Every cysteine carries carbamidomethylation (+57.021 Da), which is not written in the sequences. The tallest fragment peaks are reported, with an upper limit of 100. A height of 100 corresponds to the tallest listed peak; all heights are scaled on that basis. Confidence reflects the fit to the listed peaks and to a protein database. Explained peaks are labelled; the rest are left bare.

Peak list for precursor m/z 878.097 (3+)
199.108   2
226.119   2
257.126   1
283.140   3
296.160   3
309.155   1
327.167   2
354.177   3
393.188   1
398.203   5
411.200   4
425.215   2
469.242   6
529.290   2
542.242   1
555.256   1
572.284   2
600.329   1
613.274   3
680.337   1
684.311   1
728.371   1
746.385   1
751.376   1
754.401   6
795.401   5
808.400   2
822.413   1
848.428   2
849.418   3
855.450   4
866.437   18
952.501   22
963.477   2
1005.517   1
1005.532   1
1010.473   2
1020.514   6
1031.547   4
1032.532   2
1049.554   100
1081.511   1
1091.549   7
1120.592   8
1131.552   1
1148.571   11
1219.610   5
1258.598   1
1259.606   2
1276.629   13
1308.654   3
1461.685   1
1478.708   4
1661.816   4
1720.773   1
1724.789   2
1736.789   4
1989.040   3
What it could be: no peptide assigned

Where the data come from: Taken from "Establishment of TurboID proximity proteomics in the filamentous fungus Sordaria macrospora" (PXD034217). This one is from Sordaria macrospora. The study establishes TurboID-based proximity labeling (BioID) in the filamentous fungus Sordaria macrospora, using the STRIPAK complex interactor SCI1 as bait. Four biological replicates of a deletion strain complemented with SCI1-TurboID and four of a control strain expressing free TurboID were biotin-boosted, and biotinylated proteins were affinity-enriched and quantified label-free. Proteolysis was carried out with trypsin. The data come from Q Exactive HF. Where isotope peaks gave a fragment's charge, it was converted to its singly charged m/z.